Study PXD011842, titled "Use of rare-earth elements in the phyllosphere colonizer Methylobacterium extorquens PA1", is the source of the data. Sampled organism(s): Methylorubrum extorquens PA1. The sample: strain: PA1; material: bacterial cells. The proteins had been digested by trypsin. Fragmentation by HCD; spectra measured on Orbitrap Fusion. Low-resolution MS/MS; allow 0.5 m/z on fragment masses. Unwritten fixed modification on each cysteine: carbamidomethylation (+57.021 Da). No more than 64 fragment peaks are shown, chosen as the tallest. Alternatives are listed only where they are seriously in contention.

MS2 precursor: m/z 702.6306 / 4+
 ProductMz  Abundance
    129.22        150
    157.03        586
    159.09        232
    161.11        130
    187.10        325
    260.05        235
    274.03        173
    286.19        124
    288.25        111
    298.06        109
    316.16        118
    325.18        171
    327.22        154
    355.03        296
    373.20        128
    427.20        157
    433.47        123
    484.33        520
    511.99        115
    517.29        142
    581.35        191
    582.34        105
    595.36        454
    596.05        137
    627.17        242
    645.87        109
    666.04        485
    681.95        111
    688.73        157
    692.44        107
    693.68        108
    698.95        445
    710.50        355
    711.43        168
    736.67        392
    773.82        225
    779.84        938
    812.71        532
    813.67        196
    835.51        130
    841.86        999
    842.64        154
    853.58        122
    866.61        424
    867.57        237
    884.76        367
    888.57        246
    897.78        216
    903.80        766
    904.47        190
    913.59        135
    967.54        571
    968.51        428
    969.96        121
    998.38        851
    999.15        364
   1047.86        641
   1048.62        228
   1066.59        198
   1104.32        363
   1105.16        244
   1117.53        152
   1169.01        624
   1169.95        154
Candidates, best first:
1) VGESVEIVGIRPTTTTTVTGVEMFRK [0.99]
Modifications: none; Chemical formula: C122H207N33O40S; Error: +1.2 ppm; Share of listed intensity explained: 56%; Bond coverage: 14 of 25; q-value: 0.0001; Precursor neutral mass: 2806.493 Da; Stretches of unproven order: I10-T17, G20-V21, M23-K26
Explained peaks:
m/z 129.22: a2 or y1-H2O
m/z 157.03: b2
m/z 286.19: b3
m/z 373.20: b4
m/z 484.33: y8 2+
m/z 581.35: y4
m/z 666.04: y18 3+
m/z 692.44: y5-H2O
m/z 710.50: y5
m/z 711.43: y5 isotope
m/z 779.84: y21 3+
m/z 841.86: y23 3+
m/z 866.61: y7
m/z 867.57: y7 isotope
m/z 884.76: y24 3+
m/z 903.80: y25 3+
m/z 967.54: y8
m/z 968.51: y8 isotope
m/z 969.96: y17 2+
m/z 998.38: y18 2+
m/z 1047.86: y19 2+
m/z 1066.59: y9
m/z 1104.32: y20 2+
m/z 1169.01: y21 2+